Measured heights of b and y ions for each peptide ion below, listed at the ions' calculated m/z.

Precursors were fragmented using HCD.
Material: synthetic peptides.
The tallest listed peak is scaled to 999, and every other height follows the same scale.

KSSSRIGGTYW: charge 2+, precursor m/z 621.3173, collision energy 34
-----
[1113.532,999] y10
[205.097,649] y1
[1026.500,450] y9
[368.160,290] y2
[1037.537,260] b10
[519.272,220] b10²⁺
[874.474,200] b9
[437.741,130] b9²⁺
[546.299,100] b5
[939.468,90] y8
[216.134,70] b2
[773.426,70] b8
[659.383,40] b6
[716.405,40] b7
[852.436,30] y7
[387.217,20] b8²⁺
[303.166,10] b3
[696.335,10] y6
-----

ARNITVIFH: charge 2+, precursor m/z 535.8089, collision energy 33
-----
[156.077,999] y1
[768.473,390] b7
[915.541,360] b8
[655.389,290] b6
[303.145,280] y2
[556.320,50] b5
[416.229,40] y3
[342.188,20] b3
[616.345,20] y5
[843.472,20] y7
-----

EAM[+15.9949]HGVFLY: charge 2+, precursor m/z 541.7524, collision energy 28
-----
[182.081,999] y1
[788.340,899] b7
[901.424,430] b8
[641.271,350] b6
[295.165,340] y2
[394.673,120] b7²⁺
[542.203,80] b5
[451.215,50] b8²⁺
[485.181,40] b4
[442.234,30] y3
[321.139,20] b6²⁺
[882.418,10] y7
-----

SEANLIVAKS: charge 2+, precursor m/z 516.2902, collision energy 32
-----
[217.082,999] b2
[815.499,589] y8
[404.250,420] y4
[305.182,380] y3
[517.334,380] y5
[234.145,280] y2
[744.461,230] y7
[515.246,170] b5
[630.419,170] y6
[288.119,150] b3
[402.162,120] b4
[628.330,50] b6
-----

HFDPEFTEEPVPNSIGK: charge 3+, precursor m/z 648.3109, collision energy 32
-----
[615.346,999] y6
[811.467,559] y8
[626.257,400] b5
[773.325,250] b6
[400.162,230] b3
[1003.416,140] b8
[1132.458,120] b9
[285.135,110] b2
[308.177,90] y6²⁺
[874.373,90] b7
[204.134,80] y2
[404.250,70] y4
[714.414,70] y7
[406.237,60] y8²⁺
[940.510,60] y9
[437.690,40] b7²⁺
[497.214,40] b4
[317.218,30] y3
[518.293,30] y5
[1069.552,30] y10
[147.113,20] y1
[1328.579,20] b11
[159.113,10] y3²⁺
[313.632,10] b5²⁺
[502.211,10] b8²⁺
-----

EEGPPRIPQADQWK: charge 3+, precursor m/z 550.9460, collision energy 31
-----
[619.836,999] y10²⁺
[696.873,959] y12²⁺
[761.394,380] y13²⁺
[668.362,330] y11²⁺
[647.315,300] y5
[436.717,290] y7²⁺
[872.426,280] y7
[571.309,140] y9²⁺
[333.192,110] y2
[259.092,100] b2
[576.278,100] y4
[461.251,90] y3
[775.373,90] y6
[147.113,80] y1
[779.405,20] b7
[985.510,20] y8
-----

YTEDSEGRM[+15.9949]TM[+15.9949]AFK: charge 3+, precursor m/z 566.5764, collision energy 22
-----
[717.305,999] y12²⁺
[767.829,470] y13²⁺
[265.118,230] b2
[652.784,180] y11²⁺
[595.271,90] y10²⁺
[487.233,50] y8²⁺
[551.755,20] y9²⁺
[509.188,10] b4
-----